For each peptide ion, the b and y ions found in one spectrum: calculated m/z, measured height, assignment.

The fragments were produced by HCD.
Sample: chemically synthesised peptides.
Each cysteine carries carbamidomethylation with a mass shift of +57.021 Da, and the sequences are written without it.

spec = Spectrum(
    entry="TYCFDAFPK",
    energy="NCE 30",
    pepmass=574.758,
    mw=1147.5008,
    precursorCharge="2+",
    MZ=[147.113, 244.166, 265.118, 391.234, 425.149, 442.702, 462.271, 524.234, 577.298, 724.366, 884.397, 1047.460],
    ab=[5, 51, 22, 11, 6, 13, 14, 6, 14, 36, 100, 4],
    ion=["y1", "y2", "b2", "y3", "b3", "y7++", "y4", "y8++", "y5", "y6", "y7", "y8"]
)

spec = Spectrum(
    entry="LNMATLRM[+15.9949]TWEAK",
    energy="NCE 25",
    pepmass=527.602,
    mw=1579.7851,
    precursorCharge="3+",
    MZ=[147.113, 218.150, 228.134, 359.175, 469.232, 525.774, 576.298, 611.816, 677.336, 717.847, 734.358],
    ab=[3, 7, 30, 2, 3, 6, 35, 41, 100, 2, 66],
    ion=["y1", "y2", "b2", "b3", "y7++", "y8++", "y9++", "y10++", "y11++", "b12++", "y12++"]
)

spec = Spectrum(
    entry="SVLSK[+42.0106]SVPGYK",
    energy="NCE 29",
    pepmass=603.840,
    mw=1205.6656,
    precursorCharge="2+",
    MZ=[147.113, 187.108, 300.192, 367.198, 387.224, 410.732, 454.248, 464.250, 510.790, 557.329, 563.319, 650.351, 820.456, 907.488, 1020.572],
    ab=[8, 55, 12, 2, 3, 7, 20, 100, 49, 2, 13, 39, 29, 76, 53],
    ion=["y1", "b2", "b3", "y3", "b4", "y7++", "y8++", "y4", "y9++", "b5", "y5", "y6", "y7", "y8", "y9"]
)

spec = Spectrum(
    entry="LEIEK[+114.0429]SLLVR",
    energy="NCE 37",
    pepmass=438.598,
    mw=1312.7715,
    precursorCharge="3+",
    MZ=[175.119, 243.134, 274.187, 356.218, 387.271, 415.266, 485.261, 500.355, 587.388, 829.525, 958.568],
    ab=[50, 67, 39, 5, 86, 5, 7, 43, 100, 19, 17],
    ion=["y1", "b2", "y2", "b3", "y3", "y6++", "b4", "y4", "y5", "y6", "y7"]
)

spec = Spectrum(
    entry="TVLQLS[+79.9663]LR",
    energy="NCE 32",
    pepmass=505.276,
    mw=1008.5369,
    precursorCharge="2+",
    MZ=[175.119, 201.123, 288.203, 314.207, 348.676, 405.218, 455.201, 568.285, 696.344, 809.428, 908.497],
    ab=[22, 100, 19, 8, 3, 8, 7, 9, 5, 59, 3],
    ion=["y1", "b2", "y2", "b3", "y5++", "y6++", "y3", "y4", "y5", "y6", "y7"]
)

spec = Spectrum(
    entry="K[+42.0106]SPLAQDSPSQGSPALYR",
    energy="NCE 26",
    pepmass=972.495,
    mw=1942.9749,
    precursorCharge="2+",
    MZ=[175.119, 258.145, 338.182, 355.198, 451.266, 468.282, 539.319, 619.356, 667.377, 706.388, 738.857, 763.410, 782.404, 843.926, 869.436, 887.442, 891.468, 978.500, 1075.553, 1162.585, 1181.580, 1277.612, 1325.633, 1405.671, 1476.708, 1589.792, 1686.845],
    ab=[5, 10, 7, 3, 4, 8, 10, 19, 5, 4, 3, 11, 3, 100, 6, 6, 2, 1, 31, 22, 2, 20, 4, 21, 20, 3, 7],
    ion=["y1", "b2", "y2", "b3", "y3", "b4", "b5", "y5", "b6", "y6", "y14++", "y7", "b7", "y16++", "b8", "y17++", "y8", "y9", "y10", "y11", "b11", "y12", "b13", "y13", "y14", "y15", "y16"]
)

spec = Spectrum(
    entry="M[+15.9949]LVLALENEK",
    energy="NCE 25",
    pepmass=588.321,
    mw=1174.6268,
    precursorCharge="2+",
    MZ=[147.113, 261.127, 276.155, 360.195, 390.198, 458.261, 473.279, 519.241, 544.316, 632.325, 657.400, 703.362, 786.443, 816.446, 915.515, 1028.599],
    ab=[1, 58, 1, 84, 6, 1, 10, 10, 7, 21, 3, 47, 1, 100, 65, 5],
    ion=["y1", "b2", "y2", "b3", "y3", "y8++", "b4", "y4", "b5", "y5", "b6", "y6", "b7", "y7", "y8", "y9"]
)

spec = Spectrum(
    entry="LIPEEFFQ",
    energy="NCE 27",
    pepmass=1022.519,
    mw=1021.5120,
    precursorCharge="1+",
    MZ=[227.175, 294.145, 441.213, 570.256, 582.313, 729.382, 796.351, 909.435],
    ab=[3, 5, 5, 2, 5, 6, 100, 3],
    ion=["b2", "y2", "y3", "y4", "b5", "b6", "y6", "y7"]
)

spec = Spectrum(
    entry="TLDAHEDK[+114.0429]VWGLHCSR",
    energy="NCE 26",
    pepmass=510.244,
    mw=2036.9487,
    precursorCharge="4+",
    MZ=[215.139, 280.124, 365.177, 422.182, 458.216, 546.592, 559.241, 570.271, 608.613, 646.308, 672.325, 686.333, 729.346, 750.854, 819.384, 915.425],
    ab=[8, 2, 2, 2, 5, 9, 3, 8, 100, 20, 2, 2, 4, 4, 1, 3],
    ion=["b2", "y4++", "y6++", "y3", "y7++", "y12+++", "y4", "y13+++", "y14+++", "y15+++", "y5", "y10++", "y6", "y11++", "y12++", "y7"]
)

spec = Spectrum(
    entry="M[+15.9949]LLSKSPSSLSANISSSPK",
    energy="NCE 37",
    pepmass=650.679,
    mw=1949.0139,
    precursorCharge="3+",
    MZ=[147.113, 244.166, 261.127, 295.173, 331.198, 374.211, 387.215, 418.230, 430.731, 461.243, 474.247, 505.262, 589.338, 618.346, 637.833, 676.370, 732.389, 745.396, 773.423, 803.426, 845.455, 860.455, 890.458, 947.487, 1003.542, 1060.571, 1090.574, 1177.606, 1274.659, 1361.691],
    ab=[19, 100, 63, 2, 37, 57, 3, 25, 2, 10, 4, 84, 5, 36, 5, 19, 51, 5, 3, 41, 2, 7, 81, 12, 11, 2, 11, 5, 16, 7],
    ion=["y1", "y2", "b2", "b5++", "y3", "b3", "b7++", "y4", "b8++", "b4", "b9++", "y5", "b5", "y6", "y13++", "b6", "y7", "y15++", "b7", "y8", "y17++", "b8", "y9", "b9", "y10", "b10", "y11", "y12", "y13", "y14"]
)